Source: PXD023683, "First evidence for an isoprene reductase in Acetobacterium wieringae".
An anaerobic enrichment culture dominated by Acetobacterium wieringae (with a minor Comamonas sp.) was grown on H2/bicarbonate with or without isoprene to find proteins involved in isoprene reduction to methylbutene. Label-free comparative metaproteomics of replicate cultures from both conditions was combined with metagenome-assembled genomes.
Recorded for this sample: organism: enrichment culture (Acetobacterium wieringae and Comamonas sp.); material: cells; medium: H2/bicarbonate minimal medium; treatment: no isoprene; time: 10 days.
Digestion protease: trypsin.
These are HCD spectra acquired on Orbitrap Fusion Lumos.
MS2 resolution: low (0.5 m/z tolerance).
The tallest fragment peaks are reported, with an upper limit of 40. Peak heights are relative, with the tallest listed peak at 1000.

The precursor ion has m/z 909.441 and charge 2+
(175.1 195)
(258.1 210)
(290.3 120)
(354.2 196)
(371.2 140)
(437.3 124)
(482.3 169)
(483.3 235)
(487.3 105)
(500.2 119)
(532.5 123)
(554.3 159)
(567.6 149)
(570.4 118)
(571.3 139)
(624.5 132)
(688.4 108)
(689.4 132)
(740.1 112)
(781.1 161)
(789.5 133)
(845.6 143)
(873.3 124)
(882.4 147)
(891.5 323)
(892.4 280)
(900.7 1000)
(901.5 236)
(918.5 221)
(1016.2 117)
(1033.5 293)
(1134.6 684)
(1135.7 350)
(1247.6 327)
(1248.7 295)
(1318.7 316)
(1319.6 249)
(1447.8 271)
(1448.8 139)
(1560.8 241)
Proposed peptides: {"QELEAITDEKEIEDR": 0.99}
Modified residues: none | Elemental formula: C75H124N20O32 | Matched intensity: 78% | Bond coverage: 12 of 14
Explained peaks: 175.1 (y1+), 290.3 (y2+), 532.5 (y4+), 789.5 (y6+), 918.5 (y7+), 1033.5 (y8+), 1134.6 (y9+), 1247.6 (y10+), 624.5 (y10++), 1318.7 (y11+), 1447.8 (y12+), 1560.8 (y13+), 781.1 (y13++), 845.6 (y14++), 258.1 (b2+), 371.2 (b3+), 500.2 (b4+), 571.3 (b5+), 354.2 (b3-NH3+), 482.3 (b4-H2O+), 483.3 (b4-NH3+), 554.3 (b5-NH3+), 882.4 (b8-H2O+), 900.7 (p-H2O++), 1135.7 (y9+ 13C), 1248.7 (y10+ 13C), 1319.6 (y11+ 13C), 1448.8 (y12+ 13C)